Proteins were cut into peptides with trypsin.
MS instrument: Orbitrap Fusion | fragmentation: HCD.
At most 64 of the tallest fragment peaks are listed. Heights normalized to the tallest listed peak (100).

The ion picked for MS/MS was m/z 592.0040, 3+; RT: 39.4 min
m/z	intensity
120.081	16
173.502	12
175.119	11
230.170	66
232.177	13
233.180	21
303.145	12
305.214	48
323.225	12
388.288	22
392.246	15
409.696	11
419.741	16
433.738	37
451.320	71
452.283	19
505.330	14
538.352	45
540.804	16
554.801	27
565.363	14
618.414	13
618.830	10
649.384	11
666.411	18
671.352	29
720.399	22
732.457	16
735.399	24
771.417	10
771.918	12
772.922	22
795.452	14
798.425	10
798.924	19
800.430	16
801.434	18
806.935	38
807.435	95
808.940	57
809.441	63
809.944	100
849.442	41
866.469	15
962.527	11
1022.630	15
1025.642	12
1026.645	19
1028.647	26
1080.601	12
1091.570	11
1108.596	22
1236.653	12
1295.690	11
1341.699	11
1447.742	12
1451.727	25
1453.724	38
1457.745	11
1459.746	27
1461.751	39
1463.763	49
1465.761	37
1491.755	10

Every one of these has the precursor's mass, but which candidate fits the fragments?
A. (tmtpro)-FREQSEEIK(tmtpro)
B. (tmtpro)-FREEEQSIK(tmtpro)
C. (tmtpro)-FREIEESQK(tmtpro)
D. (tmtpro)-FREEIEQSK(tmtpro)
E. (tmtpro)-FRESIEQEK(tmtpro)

Choose D, (tmtpro)-FREEIEQSK(tmtpro).

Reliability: 99%
Marked peaks:
  120.08 imm(F)
  305.21 whole tag
  433.74 b4²⁺
  451.32 y1
  452.28 b1
  538.35 y2
  554.80 b6²⁺
  618.83 b7²⁺
  649.38 y3-NH3
  666.41 y3
  720.40 b3-NH3
  795.45 y4
  849.44 b4-NH3
  866.47 b4
  962.53 b5-NH3
  1080.60 a6
  1091.57 b6-NH3
  1108.60 b6
  1236.65 b7